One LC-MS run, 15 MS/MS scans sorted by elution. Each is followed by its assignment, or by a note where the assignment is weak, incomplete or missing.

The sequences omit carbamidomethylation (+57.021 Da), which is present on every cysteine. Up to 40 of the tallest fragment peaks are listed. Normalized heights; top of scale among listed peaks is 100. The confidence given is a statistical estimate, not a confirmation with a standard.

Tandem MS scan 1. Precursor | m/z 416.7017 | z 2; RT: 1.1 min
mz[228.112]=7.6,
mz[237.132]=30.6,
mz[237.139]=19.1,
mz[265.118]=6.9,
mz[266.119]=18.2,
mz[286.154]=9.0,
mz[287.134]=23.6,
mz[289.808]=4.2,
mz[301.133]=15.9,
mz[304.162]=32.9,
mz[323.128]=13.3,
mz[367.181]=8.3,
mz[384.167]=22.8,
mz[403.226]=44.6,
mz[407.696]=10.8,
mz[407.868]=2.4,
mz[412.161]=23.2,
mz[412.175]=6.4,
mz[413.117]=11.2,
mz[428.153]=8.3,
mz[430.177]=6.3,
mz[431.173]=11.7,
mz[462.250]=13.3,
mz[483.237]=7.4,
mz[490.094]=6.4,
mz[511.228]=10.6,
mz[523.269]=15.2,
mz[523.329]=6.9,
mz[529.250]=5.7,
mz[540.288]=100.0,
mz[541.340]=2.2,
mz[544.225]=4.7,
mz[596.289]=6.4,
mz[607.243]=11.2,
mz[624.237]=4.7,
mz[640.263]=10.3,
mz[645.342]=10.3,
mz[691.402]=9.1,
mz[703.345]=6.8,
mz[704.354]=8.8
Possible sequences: none found

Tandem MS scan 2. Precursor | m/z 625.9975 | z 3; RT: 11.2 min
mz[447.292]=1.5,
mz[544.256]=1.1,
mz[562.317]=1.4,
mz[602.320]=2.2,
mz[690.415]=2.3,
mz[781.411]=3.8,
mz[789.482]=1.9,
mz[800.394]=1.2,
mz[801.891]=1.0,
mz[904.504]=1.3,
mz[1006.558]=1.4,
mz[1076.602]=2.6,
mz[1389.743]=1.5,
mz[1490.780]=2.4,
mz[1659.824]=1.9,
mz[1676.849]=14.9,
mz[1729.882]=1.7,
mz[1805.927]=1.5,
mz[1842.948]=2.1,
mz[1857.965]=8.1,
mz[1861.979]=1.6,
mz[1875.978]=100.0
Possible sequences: no peptide assigned

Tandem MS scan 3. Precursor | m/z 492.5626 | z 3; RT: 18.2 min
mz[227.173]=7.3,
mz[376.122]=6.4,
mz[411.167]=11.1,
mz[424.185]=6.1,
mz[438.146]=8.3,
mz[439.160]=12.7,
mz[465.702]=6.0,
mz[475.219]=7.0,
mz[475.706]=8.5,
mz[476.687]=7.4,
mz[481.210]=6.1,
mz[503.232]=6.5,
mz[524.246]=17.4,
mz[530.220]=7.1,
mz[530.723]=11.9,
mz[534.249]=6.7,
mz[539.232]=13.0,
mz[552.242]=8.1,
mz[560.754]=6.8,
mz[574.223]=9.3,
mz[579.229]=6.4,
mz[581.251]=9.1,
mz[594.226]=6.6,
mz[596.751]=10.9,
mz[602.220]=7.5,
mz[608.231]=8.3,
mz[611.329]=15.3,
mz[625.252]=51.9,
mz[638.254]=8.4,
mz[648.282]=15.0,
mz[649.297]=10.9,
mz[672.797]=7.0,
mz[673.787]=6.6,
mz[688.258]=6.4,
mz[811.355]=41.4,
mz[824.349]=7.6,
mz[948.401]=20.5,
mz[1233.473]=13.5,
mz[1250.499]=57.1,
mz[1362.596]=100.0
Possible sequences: not identified

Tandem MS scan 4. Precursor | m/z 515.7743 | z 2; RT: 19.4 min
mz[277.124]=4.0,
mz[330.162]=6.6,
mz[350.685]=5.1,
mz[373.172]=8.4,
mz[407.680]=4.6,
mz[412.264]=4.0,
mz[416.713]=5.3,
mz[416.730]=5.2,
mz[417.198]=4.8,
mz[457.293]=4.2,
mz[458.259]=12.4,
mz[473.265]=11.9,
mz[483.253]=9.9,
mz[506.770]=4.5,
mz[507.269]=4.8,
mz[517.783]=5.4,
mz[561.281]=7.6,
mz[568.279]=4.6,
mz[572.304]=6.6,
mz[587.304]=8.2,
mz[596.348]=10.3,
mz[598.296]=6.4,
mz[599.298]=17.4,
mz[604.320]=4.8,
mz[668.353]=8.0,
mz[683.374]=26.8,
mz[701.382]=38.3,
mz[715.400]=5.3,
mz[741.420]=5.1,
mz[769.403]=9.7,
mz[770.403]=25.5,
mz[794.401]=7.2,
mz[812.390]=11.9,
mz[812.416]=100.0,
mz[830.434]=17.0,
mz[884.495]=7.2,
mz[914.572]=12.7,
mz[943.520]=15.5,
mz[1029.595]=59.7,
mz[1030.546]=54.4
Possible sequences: unidentified

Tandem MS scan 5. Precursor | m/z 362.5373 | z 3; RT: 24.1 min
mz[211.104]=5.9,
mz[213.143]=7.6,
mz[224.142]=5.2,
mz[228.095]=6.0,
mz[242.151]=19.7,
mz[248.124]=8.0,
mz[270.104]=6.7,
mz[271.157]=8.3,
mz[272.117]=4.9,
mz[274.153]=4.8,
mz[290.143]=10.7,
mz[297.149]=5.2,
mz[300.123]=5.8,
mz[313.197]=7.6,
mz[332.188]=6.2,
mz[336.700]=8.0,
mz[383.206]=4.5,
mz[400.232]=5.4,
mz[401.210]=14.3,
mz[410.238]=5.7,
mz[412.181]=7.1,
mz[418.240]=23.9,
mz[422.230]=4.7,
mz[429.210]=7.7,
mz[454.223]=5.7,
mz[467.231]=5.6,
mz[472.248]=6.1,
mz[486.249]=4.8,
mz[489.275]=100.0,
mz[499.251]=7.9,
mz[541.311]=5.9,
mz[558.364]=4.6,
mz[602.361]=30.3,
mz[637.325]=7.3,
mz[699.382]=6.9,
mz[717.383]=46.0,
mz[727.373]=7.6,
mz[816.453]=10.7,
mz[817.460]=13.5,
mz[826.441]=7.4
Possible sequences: unidentified

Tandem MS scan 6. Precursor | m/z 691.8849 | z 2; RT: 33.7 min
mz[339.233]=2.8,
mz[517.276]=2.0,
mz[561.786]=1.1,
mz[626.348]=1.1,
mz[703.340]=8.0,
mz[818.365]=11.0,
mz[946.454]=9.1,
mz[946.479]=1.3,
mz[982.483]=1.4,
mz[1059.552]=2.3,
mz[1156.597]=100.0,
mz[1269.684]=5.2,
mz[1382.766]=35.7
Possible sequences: {"LLPETFERIHK": "35%"}
What each peak is:
mz[339.233]=2.8 "unassigned",
mz[517.276]=2.0 "unassigned",
mz[561.786]=1.1 "unassigned",
mz[626.348]=1.1 "y(10)-H2O++",
mz[703.340]=8.0 "unassigned",
mz[818.365]=11.0 "unassigned",
mz[946.454]=9.1 "unassigned",
mz[946.479]=1.3 "unassigned",
mz[982.483]=1.4 "unassigned",
mz[1059.552]=2.3 "y(8)",
mz[1156.597]=100.0 "y(9)",
mz[1269.684]=5.2 "y(10)",
mz[1382.766]=35.7 "unassigned"

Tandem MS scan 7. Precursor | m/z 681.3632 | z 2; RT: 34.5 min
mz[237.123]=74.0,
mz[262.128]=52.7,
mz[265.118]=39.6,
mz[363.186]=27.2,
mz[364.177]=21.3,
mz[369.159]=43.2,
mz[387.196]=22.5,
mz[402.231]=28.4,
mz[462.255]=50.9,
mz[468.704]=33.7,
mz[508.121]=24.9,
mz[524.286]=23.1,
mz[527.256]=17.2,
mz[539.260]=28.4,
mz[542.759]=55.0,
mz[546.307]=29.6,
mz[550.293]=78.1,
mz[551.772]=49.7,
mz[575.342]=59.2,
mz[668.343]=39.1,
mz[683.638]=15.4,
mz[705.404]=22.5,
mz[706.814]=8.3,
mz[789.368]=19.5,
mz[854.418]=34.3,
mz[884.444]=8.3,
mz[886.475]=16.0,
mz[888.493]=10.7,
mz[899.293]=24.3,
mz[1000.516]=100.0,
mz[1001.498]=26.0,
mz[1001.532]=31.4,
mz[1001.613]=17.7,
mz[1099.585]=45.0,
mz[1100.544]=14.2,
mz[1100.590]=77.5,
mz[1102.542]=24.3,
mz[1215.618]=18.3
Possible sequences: unknown

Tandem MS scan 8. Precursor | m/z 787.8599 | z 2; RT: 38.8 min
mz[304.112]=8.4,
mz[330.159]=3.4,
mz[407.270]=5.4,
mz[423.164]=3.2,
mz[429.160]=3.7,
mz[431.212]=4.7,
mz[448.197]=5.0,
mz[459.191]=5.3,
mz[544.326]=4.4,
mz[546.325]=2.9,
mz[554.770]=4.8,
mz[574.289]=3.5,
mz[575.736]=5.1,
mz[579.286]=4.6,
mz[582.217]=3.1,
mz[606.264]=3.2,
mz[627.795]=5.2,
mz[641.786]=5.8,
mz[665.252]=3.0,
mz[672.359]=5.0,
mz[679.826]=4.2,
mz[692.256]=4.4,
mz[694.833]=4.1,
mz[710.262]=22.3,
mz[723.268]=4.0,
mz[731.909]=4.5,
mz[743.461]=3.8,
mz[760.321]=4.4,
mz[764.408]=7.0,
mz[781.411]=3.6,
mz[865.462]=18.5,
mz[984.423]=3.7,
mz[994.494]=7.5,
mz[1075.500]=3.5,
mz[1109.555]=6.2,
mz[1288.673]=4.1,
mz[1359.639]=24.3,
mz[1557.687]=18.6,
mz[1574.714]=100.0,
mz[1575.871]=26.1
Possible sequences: {"ICEFCKNEFTAR": "25%"}
What each peak is:
mz[304.112]=8.4 "unassigned",
mz[330.159]=3.4 "unassigned",
mz[407.270]=5.4 "unassigned",
mz[423.164]=3.2 "unassigned",
mz[429.160]=3.7 "unassigned",
mz[431.212]=4.7 "unassigned",
mz[448.197]=5.0 "unassigned",
mz[459.191]=5.3 "unassigned",
mz[544.326]=4.4 "unassigned",
mz[546.325]=2.9 "unassigned",
mz[554.770]=4.8 "unassigned",
mz[574.289]=3.5 "unassigned",
mz[575.736]=5.1 "unassigned",
mz[579.286]=4.6 "unassigned",
mz[582.217]=3.1 "unassigned",
mz[606.264]=3.2 "unassigned",
mz[627.795]=5.2 "unassigned",
mz[641.786]=5.8 "unassigned",
mz[665.252]=3.0 "unassigned",
mz[672.359]=5.0 "unassigned",
mz[679.826]=4.2 "unassigned",
mz[692.256]=4.4 "b(5)-H2O",
mz[694.833]=4.1 "unassigned",
mz[710.262]=22.3 "b(5)",
mz[723.268]=4.0 "unassigned",
mz[731.909]=4.5 "unassigned",
mz[743.461]=3.8 "unassigned",
mz[760.321]=4.4 "unassigned",
mz[764.408]=7.0 "unassigned",
mz[781.411]=3.6 "unassigned",
mz[865.462]=18.5 "y(7)",
mz[984.423]=3.7 "unassigned",
mz[994.494]=7.5 "unassigned",
mz[1075.500]=3.5 "unassigned",
mz[1109.555]=6.2 "unassigned",
mz[1288.673]=4.1 "unassigned",
mz[1359.639]=24.3 "unassigned",
mz[1557.687]=18.6 "unassigned",
mz[1574.714]=100.0 "prec",
mz[1575.871]=26.1 "unassigned"

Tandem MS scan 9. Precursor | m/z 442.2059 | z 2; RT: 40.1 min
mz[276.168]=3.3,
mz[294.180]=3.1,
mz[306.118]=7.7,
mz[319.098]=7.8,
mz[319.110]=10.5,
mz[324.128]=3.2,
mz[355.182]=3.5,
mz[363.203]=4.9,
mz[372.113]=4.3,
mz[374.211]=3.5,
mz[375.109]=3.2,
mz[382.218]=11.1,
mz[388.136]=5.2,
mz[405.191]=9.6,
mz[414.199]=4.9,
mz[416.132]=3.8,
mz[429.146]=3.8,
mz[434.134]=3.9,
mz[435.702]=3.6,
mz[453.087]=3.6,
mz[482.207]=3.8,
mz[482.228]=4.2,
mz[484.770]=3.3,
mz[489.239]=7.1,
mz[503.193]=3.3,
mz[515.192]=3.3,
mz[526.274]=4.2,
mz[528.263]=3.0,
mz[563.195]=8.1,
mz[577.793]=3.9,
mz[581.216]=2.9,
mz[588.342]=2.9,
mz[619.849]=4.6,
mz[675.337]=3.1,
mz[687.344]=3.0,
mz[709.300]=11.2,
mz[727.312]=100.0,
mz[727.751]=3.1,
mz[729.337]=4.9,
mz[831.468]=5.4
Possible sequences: unassigned

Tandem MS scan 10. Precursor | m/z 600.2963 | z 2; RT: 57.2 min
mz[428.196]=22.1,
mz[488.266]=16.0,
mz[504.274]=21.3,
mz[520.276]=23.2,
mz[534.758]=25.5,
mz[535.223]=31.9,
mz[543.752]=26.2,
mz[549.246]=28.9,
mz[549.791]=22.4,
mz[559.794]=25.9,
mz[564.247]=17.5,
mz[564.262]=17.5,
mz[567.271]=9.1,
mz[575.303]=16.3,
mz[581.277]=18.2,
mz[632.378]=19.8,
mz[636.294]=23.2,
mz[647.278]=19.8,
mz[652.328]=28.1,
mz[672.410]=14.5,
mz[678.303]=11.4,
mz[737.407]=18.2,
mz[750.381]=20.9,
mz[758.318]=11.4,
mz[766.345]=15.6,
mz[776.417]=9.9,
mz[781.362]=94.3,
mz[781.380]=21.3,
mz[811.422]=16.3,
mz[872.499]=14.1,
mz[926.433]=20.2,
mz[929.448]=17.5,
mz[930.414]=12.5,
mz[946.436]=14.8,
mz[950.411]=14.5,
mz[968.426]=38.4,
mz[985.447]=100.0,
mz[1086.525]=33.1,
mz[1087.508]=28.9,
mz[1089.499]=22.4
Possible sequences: unidentified

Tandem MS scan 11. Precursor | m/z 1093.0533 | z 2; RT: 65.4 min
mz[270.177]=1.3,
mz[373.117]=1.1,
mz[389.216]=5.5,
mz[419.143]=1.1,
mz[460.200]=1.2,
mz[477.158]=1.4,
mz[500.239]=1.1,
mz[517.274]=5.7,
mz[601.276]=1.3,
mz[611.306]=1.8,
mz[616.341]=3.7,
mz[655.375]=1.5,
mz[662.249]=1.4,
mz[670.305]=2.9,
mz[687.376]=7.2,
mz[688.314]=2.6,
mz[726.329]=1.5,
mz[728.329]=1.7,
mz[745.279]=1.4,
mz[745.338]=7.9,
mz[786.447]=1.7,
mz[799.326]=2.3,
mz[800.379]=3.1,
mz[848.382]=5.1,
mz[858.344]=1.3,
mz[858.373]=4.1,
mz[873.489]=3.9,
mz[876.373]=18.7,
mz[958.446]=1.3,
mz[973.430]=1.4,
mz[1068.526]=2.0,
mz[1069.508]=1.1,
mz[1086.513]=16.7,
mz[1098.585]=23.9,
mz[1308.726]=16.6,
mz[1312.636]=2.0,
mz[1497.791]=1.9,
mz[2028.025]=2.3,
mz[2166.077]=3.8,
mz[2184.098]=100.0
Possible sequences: no confident match
Some peaks fit a peptide that may have been co-isolated: GVITDSDGMPLPGASVAVQGGQK (2+), giving y(4) 389.216; y(5) 517.274; y(6) 616.341; y(7) 687.376; b(7) 688.314; b(8) 745.338; y(8) 786.447; b(9) 876.373; b(10) 973.430; b(11) 1086.513; y(12) 1098.585; y(14) 1308.726

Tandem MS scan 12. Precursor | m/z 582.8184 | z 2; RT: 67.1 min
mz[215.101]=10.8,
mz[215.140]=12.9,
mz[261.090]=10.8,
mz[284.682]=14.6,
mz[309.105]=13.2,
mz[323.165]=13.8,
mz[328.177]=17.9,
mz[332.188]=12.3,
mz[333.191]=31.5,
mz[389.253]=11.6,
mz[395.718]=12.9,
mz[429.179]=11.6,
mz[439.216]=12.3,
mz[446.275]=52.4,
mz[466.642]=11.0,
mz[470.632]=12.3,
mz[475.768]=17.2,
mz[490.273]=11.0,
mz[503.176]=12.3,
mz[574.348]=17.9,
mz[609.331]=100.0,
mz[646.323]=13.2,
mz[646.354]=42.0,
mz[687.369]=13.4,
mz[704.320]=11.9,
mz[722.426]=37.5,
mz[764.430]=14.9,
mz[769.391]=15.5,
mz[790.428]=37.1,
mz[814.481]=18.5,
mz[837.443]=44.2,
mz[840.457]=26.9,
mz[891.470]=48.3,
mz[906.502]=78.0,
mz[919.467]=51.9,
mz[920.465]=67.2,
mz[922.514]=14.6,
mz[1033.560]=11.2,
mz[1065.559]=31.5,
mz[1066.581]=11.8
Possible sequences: unknown

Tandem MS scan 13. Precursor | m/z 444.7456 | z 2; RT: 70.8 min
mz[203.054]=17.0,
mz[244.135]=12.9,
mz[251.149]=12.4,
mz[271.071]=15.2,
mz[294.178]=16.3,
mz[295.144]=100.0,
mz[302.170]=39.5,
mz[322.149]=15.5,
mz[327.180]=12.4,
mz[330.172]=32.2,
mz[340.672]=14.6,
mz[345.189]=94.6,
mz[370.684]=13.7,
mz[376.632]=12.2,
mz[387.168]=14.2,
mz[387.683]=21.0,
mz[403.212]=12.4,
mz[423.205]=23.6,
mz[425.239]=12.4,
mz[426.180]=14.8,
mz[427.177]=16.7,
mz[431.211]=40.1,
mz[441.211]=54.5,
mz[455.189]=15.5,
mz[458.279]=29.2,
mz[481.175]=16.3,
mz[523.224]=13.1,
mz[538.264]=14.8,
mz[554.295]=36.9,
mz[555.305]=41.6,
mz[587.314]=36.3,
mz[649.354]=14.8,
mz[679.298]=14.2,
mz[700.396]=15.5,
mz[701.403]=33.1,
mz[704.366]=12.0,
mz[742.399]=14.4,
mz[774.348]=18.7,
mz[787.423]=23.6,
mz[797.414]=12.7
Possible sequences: not identified

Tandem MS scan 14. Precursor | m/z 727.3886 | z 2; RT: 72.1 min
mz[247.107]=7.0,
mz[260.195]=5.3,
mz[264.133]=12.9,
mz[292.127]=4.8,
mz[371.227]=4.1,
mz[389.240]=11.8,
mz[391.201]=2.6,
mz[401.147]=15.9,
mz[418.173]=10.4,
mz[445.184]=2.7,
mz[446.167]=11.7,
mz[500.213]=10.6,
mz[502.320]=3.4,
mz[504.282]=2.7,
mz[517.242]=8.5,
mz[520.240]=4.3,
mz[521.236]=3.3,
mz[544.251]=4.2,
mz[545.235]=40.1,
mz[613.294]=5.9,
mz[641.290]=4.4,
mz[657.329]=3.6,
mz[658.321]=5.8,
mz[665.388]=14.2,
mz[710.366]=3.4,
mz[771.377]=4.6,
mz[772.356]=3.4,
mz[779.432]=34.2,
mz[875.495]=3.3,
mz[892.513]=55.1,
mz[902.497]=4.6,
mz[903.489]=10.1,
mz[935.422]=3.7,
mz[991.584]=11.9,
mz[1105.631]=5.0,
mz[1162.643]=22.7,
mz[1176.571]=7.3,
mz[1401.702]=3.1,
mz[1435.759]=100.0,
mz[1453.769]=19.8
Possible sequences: {"FSGGNKIFNGTRR": "75%"}
What each peak is:
mz[247.107]=7.0 "unassigned",
mz[260.195]=5.3 "unassigned",
mz[264.133]=12.9 "a(3)",
mz[292.127]=4.8 "b(3)",
mz[371.227]=4.1 "unassigned",
mz[389.240]=11.8 "unassigned",
mz[391.201]=2.6 "unassigned",
mz[401.147]=15.9 "unassigned",
mz[418.173]=10.4 "unassigned",
mz[445.184]=2.7 "b(5)-H2O",
mz[446.167]=11.7 "b(5)-NH3",
mz[500.213]=10.6 "unassigned",
mz[502.320]=3.4 "unassigned",
mz[504.282]=2.7 "unassigned",
mz[517.242]=8.5 "unassigned",
mz[520.240]=4.3 "unassigned",
mz[521.236]=3.3 "unassigned",
mz[544.251]=4.2 "unassigned",
mz[545.235]=40.1 "unassigned",
mz[613.294]=5.9 "unassigned",
mz[641.290]=4.4 "unassigned",
mz[657.329]=3.6 "unassigned",
mz[658.321]=5.8 "unassigned",
mz[665.388]=14.2 "unassigned",
mz[710.366]=3.4 "unassigned",
mz[771.377]=4.6 "unassigned",
mz[772.356]=3.4 "unassigned",
mz[779.432]=34.2 "unassigned",
mz[875.495]=3.3 "unassigned",
mz[892.513]=55.1 "unassigned",
mz[902.497]=4.6 "unassigned",
mz[903.489]=10.1 "unassigned",
mz[935.422]=3.7 "unassigned",
mz[991.584]=11.9 "y(8)",
mz[1105.631]=5.0 "y(9)",
mz[1162.643]=22.7 "y(10)",
mz[1176.571]=7.3 "unassigned",
mz[1401.702]=3.1 "unassigned",
mz[1435.759]=100.0 "unassigned",
mz[1453.769]=19.8 "prec"

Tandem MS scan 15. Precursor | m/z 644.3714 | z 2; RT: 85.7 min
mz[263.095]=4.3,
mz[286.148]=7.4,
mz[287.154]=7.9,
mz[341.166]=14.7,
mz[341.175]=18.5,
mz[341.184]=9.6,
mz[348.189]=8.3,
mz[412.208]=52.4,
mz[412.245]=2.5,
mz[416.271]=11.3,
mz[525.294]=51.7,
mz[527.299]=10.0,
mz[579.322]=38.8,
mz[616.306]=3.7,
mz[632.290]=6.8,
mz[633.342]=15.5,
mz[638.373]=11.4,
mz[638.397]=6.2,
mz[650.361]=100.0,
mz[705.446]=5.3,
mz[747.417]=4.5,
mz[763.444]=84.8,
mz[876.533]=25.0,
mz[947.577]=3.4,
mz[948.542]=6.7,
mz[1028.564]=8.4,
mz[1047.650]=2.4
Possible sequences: no peptide assigned

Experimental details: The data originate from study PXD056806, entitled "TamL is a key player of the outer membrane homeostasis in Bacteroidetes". Derived from Flavobacterium johnsoniae. Sample conditions: medium: CYE medium. Proteolysis: trypsin. The instrument was timsTOF Pro.